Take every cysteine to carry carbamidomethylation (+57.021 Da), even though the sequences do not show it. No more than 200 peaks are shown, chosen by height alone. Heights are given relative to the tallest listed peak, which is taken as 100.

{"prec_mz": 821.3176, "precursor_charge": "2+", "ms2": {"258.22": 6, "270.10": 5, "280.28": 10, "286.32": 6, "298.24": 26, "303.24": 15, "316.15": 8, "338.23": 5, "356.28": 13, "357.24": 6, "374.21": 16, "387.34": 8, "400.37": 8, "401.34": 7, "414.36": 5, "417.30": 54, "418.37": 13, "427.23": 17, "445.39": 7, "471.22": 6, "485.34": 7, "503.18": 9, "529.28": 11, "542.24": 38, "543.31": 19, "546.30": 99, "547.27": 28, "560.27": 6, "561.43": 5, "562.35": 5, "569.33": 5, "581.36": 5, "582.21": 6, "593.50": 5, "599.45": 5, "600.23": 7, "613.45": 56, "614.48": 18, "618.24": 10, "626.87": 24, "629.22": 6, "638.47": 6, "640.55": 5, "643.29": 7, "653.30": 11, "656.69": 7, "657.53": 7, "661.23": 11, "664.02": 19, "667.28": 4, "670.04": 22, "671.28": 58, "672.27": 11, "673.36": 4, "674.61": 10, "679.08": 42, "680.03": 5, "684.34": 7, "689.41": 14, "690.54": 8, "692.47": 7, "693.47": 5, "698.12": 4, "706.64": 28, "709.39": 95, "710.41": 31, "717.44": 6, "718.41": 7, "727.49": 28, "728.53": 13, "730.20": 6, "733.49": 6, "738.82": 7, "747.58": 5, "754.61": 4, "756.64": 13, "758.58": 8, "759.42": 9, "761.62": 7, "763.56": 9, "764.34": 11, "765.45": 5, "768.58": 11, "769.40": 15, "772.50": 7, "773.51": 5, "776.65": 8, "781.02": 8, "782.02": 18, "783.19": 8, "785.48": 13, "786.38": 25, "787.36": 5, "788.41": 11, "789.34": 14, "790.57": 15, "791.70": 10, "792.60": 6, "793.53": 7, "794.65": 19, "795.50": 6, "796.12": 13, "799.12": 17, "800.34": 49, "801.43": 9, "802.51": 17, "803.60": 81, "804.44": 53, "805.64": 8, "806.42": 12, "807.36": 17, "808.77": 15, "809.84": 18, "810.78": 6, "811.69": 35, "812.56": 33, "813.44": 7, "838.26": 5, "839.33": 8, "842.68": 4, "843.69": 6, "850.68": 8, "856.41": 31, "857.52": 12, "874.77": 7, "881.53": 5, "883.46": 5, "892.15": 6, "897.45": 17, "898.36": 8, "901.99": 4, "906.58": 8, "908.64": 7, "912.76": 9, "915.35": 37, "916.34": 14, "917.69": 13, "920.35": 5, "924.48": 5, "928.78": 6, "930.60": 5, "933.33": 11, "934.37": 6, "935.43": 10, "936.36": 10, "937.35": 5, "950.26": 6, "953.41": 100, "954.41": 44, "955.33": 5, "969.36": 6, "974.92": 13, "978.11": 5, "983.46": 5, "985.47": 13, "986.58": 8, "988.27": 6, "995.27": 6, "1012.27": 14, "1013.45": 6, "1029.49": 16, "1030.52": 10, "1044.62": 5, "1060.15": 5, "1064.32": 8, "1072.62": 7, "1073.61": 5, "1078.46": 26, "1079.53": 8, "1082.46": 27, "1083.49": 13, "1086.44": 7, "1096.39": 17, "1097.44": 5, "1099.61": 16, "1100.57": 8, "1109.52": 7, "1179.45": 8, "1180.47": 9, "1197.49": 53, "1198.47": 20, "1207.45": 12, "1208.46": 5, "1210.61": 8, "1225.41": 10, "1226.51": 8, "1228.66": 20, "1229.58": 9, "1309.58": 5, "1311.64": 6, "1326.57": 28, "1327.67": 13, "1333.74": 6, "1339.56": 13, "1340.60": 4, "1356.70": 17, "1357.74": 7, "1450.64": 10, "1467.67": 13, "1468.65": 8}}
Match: EWEDEEDYENQR, probability 99%
Mods: none; Calculated monoisotopic mass: 1640.6227 Da; Share of listed intensity explained: 41%; Cleavages seen: 9 of 11
Peak assignments: b2-18 (298.24) | y2 (303.24) | b2 (316.15) | y3 (417.30) | y3 isotope (418.37) | b3-18 (427.23) | y4-17 (529.28) | y4 (546.30) | y4 isotope (547.27) | b4 (560.27) | a5 (661.23) | y10^2+ (664.02) | b5-18 (671.28) | b5-18 isotope (672.27) | b5 (689.41) | b5 isotope (690.54) | y5 (709.39) | y5 isotope (710.41) | b6-18 (800.34) | b6-18 isotope (801.43) | y6-18 (806.42) | y6-17 (807.36) | b7-18 (915.35) | b7-18 isotope (916.34) | b7 (933.33) | b7 isotope (934.37) | y7-18 (935.43) | y7 (953.41) | y7 isotope (954.41) | b8-18 (1078.46) | b8-18 isotope (1079.53) | y8 (1082.46) | y8 isotope (1083.49) | b8 (1096.39) | b8 isotope (1097.44) | y9-18 (1179.45) | y9-17 (1180.47) | y9 (1197.49) | y9 isotope (1198.47) | b9-18 (1207.45) | b9-18 isotope (1208.46) | b9 (1225.41) | b9 isotope (1226.51) | y10 (1326.57) | y10 isotope (1327.67) | b10 (1339.56) | b10 isotope (1340.60) | b11 (1467.67) | b11 isotope (1468.65)

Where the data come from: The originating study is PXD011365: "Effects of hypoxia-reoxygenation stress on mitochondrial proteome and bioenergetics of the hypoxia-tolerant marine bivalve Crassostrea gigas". Sampled organism(s): Magallana gigas. Sample conditions: material: gill mitochondria; extract: phosphoprotein-enriched mitochondrial proteins. Digestion of the proteins employed trypsin. Expect fragment mass errors of up to 0.5 m/z.